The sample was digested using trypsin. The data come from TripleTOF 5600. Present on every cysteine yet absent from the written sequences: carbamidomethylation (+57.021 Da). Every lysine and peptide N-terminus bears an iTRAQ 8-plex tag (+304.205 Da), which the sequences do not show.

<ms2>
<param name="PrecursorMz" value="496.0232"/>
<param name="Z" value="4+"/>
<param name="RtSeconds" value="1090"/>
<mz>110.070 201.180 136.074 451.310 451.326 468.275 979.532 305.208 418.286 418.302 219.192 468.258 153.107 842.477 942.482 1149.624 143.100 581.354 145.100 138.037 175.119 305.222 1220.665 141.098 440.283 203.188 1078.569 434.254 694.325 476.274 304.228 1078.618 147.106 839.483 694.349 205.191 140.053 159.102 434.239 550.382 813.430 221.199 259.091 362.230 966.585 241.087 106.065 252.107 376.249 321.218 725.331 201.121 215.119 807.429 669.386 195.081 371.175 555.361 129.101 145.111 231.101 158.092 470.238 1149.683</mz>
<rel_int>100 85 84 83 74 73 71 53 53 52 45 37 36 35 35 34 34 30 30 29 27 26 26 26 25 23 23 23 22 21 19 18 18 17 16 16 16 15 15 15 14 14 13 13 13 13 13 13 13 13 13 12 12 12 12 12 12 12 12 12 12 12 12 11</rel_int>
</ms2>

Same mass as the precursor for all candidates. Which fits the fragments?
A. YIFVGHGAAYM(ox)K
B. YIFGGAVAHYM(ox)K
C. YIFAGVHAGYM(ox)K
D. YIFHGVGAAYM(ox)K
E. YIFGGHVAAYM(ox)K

Which one? E, YIFGGHVAAYM(ox)K. b and y ion matches: 6 for A, 5 for B, 4 for C, 6 for D and 8 for E.

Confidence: firm
Peak annotations: 451.326 -> y1 | 468.275 -> b1 | 581.354 -> b2 | 842.477 -> b5 | 979.532 -> b6 | 1078.618 -> b7 | 1149.624 -> b8 | 1220.665 -> b9 | 440.283 -> a1 | 252.107 -> int(GGH) | 110.070 -> Imm-H | 136.074 -> Imm-Y